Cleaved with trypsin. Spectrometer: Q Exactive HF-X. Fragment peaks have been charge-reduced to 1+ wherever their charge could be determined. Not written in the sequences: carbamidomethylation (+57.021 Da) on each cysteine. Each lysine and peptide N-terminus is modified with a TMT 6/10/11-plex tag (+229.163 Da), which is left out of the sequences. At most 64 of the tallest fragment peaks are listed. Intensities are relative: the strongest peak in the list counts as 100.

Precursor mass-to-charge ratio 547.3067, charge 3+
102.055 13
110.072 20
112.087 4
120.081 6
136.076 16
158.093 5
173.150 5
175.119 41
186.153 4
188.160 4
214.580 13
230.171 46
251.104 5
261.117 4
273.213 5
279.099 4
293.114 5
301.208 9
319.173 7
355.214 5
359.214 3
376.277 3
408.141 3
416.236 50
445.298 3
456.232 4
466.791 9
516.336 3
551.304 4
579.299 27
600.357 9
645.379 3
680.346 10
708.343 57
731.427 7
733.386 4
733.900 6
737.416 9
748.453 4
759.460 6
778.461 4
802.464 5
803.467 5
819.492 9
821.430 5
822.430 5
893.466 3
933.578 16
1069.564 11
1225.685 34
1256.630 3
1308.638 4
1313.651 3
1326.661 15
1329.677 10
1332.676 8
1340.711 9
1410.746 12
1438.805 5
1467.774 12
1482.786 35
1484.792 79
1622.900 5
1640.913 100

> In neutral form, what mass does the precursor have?
Subtract 1.00728 from the m/z and multiply the result by 3: 1638.898 Da.

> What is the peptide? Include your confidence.
1. ADYEIASKER, probability 0.99

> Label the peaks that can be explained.
imm E	102.055
imm R-NH3	112.087
imm Y	136.076
y1-NH3	158.093
y1	175.119
intact tag	230.171
a1	273.213
b1	301.208
internal DYE	408.141
b2	416.236
y6^2	466.791
internal ASK	516.336
a3	551.304
b3	579.299
internal ASKE	645.379
a4	680.346
b4	708.343
y4-NH3	731.427
y4	748.453
y5-NH3	802.464
y5	819.492
b5	821.430

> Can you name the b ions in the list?
b1, b2, b3, b4 and b5.

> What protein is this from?
Putative RNA-binding protein Luc7-like 1 (LUC7L, Q9NQ29), residues 69 to 78.

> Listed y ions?
y1, y4, y5 and y6.